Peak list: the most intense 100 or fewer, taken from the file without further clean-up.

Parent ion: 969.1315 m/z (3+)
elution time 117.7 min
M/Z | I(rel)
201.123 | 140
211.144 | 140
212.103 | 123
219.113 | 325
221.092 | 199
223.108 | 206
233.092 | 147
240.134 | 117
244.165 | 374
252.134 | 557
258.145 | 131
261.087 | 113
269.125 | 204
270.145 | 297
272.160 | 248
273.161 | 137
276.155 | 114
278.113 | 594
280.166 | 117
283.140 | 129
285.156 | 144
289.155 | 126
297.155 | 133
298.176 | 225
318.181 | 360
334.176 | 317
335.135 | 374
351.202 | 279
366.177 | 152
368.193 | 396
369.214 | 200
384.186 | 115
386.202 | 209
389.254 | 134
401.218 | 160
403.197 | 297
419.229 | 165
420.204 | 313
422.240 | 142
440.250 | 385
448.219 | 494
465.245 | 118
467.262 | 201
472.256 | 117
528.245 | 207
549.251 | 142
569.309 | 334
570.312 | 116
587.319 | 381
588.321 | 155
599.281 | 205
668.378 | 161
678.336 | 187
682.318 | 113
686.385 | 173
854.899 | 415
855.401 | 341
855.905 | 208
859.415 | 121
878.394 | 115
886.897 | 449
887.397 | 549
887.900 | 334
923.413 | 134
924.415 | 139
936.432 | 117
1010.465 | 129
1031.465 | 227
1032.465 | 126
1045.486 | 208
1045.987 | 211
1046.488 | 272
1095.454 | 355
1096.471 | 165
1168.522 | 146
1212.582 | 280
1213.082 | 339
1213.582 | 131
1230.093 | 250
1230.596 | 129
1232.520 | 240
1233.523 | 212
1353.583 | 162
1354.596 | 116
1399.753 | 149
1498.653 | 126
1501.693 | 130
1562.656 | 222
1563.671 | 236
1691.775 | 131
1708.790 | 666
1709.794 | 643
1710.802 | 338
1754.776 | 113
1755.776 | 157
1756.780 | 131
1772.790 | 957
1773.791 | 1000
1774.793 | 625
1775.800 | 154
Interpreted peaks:
* 252.134 = int. PAT-H2O
* 258.145 = y2-H2O
* 270.145 = int. PAT
* 272.160 = int. ATV
* 276.155 = y2
* 280.166 = int. PIS-H2O
* 283.140 = int. NPA
* 298.176 = int. PIS
* 318.181 = int. VAF
* 334.176 = b3
* 335.135 = int. GYN
* 369.214 = int. PATV
* 384.186 = int. NPAT
* 419.229 = int. TVAF
* 420.204 = y4
* 440.250 = int. PATVA
* 448.219 = b4
* 528.245 = b5-NH3
* 549.251 = y5
* 587.319 = int. PATVAF
* 588.321 = int. PATVAF iso1
* 599.281 = b6-NH3
* 678.336 = int. PISGWH
* 854.899 = y16-CH4SO 2+
* 855.401 = y16-CH4SO 2+ iso1
* 855.905 = y16-CH4SO 2+ iso2
* 859.415 = y8-CH4SO
* 886.897 = y16 2+
* 887.397 = y16 2+ iso1
* 887.900 = y16 2+ iso2
* 923.413 = y8
* 924.415 = y8 iso1
* 936.432 = y17 2+
* 1031.465 = y10-CH4SO
* 1032.465 = y10-CH4SO iso1
* 1045.486 = y19 2+
* 1045.987 = y19 2+ iso1
* 1046.488 = y19 2+ iso2
* 1095.454 = y10
* 1168.522 = y11-CH4SO
* 1232.520 = y11
* 1233.523 = y11 iso1
* 1354.596 = y12-CH4SO
* 1498.653 = y14-CH4SO
* 1562.656 = y14
* 1563.671 = y14 iso1
* 1708.790 = y16-CH4SO
* 1709.794 = y16-CH4SO iso1
* 1710.802 = y16-CH4SO iso2
* 1754.776 = y16-H2O
* 1755.776 = y16-NH3
* 1756.780 = y16-NH3 iso1
* 1772.790 = y16
* 1773.791 = y16 iso1
* 1774.793 = y16 iso2
* 1775.800 = y16 iso3
Sequence: IGYNPATVAFVPISGWHGDNM[Oxidation]LEGSEK (prob. 90%)
Modified residues: oxidation on M21 | Molecular formula: C130H193N33O41S | Error: -0.9 ppm | Backbone bonds with an ion: 12 of 26 | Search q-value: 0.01 | Source protein: Elongation factor 1-alpha (LOC127358272, A0A8C4GTH8) | Location: 181-207 | Organism: Dicentrarchus labrax

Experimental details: The sample is from Dicentrarchus labrax. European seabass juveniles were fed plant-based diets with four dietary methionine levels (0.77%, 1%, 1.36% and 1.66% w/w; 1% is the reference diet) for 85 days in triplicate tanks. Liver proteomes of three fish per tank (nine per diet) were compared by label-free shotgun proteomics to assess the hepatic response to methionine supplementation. Conditions of this sample: material: liver; time: 85 days of feeding. The peptides result from digestion with trypsin. Source instrument: Q Exactive.